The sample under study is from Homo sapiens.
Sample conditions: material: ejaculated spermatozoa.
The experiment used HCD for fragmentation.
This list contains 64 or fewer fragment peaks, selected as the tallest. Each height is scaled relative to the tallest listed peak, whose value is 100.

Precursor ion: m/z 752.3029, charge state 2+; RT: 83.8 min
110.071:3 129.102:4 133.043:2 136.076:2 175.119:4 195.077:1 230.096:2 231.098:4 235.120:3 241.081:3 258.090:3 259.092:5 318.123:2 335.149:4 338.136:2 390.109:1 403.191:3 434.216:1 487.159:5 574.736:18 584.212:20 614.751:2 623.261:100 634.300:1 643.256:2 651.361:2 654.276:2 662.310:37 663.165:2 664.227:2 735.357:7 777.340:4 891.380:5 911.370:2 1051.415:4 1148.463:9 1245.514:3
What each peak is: 133.043 imm(C(cam)), 175.119 y1, 230.096 int PC[+57.0215]-CO, 231.098 a2, 241.081 b2-H2O, 258.090 int PC[+57.0215], 259.092 b2, 318.123 y2-NH3, 335.149 y2, 338.136 b3-H2O, 390.109 int C[+57.0215]ND, 434.216 y3, 487.159 int PC[+57.0215]ND, 574.736 y9^2, 584.212 int PPC[+57.0215]ND, 614.751 y10-NH3^2, 623.261 y10^2, 662.310 y5, 777.340 y6, 891.380 y7, 1051.415 y8, 1148.463 y9, 1245.514 y10
Likeliest peptide: EEPPC[+57.0215]NDPMVC[+57.0215]R
Probability correct: 0.99
Close rivals: none close
Modifications: carbamidomethylation on C5 and carbamidomethylation on C11
Molecular formula: C59H94N18O22S3
Theoretical neutral mass: 1502.5952 Da
Error: -2.6 ppm
Cleavages seen: 9 of 11
From protein: Cathepsin F (CTSF, Q9UBX1)
Position in protein: 85-96